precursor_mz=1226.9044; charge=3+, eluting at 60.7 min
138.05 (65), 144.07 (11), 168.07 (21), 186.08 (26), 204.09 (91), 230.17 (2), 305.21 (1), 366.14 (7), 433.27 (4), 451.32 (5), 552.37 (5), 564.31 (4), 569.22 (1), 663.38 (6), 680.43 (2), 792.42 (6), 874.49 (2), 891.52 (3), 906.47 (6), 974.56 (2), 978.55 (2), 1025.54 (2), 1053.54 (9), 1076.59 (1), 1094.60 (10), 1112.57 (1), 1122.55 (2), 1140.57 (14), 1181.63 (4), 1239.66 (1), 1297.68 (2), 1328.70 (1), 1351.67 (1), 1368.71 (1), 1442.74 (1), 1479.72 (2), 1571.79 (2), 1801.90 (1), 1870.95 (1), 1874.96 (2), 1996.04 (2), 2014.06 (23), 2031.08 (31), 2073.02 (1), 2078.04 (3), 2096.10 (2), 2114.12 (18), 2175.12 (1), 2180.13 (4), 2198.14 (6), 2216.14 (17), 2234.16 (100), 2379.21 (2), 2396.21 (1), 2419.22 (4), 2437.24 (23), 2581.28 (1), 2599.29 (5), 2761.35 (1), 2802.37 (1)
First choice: [TMTpro]-QMVENFSPNQTK[TMTpro] carrying about 1648 Da of N-glycan of unsettled composition
Conf.: 90%
Measured neutral mass: 3677.691 Da
Fragment annotation: [(138.05, "HexNAc fragment oxonium"), (144.07, "HexNAc fragment oxonium"), (168.07, "HexNAc-2H2O oxonium"), (186.08, "HexNAc-H2O oxonium"), (204.09, "HexNAc oxonium"), (305.21, "tag ion"), (366.14, "HexHexNAc oxonium"), (433.27, "b1"), (451.32, "y1"), (552.37, "y2"), (564.31, "b2"), (663.38, "b3"), (680.43, "y3"), (792.42, "b4"), (874.49, "y5-NH3"), (891.52, "y5"), (906.47, "b5"), (978.55, "y6"), (1025.54, "a6"), (1053.54, "b6"), (1112.57, "a7"), (1122.55, "b7-H2O"), (1140.57, "b7"), (1239.66, "y8"), (1351.67, "b9"), (1368.71, "y9"), (1479.72, "b10"), (2031.08, "Y0"), (2234.16, "Y1"), (2437.24, "Y2"), (2599.29, "Y3"), (2761.35, "Y4")]

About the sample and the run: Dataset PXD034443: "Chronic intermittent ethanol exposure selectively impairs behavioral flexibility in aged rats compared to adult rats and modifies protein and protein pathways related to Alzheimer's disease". This sample is of Rattus norvegicus origin. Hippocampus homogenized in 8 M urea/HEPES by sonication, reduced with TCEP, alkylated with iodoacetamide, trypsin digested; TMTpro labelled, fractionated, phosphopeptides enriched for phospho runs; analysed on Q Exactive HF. The protease used was trypsin. MS used: Q Exactive HF.